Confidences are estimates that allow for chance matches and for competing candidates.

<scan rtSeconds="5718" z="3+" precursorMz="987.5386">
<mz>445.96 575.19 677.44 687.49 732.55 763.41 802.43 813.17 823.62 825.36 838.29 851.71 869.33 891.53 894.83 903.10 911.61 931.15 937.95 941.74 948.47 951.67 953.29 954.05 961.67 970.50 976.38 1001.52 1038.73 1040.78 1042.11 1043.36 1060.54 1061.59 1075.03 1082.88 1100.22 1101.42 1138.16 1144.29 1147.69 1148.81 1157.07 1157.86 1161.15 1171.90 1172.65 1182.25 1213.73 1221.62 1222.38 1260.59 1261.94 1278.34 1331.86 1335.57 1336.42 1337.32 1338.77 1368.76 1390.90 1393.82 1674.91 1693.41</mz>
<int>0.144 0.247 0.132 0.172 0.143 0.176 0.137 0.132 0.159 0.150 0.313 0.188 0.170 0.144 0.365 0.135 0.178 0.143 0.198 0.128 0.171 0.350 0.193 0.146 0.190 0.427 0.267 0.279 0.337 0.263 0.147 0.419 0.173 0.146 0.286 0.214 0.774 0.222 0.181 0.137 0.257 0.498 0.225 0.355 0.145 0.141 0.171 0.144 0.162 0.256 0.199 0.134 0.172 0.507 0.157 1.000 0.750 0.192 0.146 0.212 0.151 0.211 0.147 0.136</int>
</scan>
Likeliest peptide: YKDLQDIIAILGIDELSEEDKITVAR, very strong
Calculated mass: 2959.5754 Da
Precursor error: +6.3 ppm
Intensity explained: 26%
Cleavages seen: 12 of 25
Observed mass: 2959.594 Da
Residues whose order the peaks leave open: Y1-K2, D3-L4, I8-I10, G12-E15, S17-E19, K21-A25
Peak labels: 687.49 is y6, 763.41 is b6, 802.43 is y7, 838.29 is y15(2+), 894.83 is y16(2+), 1043.36 is y19(2+), 1060.54 is y9 or b9, 1147.69 is y10, 1157.07 is y21(2+), 1221.62 is y22(2+), 1260.59 is y11, 1335.57 is y24(2+), 1393.82 is b25(2+), 1674.91 is y15

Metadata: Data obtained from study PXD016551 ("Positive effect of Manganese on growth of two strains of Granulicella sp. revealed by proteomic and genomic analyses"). The biological material was derived from Granulicella sp. Experimental condition: strain: WH15; genome: CP042596; material: cells (cytosolic protein extract); time: day 4 of growth; medium: PSYL5 medium. The protein sample was treated with trypsin for digestion. Fragment spectra were generated by CID and measured on LTQ Orbitrap Velos. Expect fragment mass errors of up to 0.5 m/z.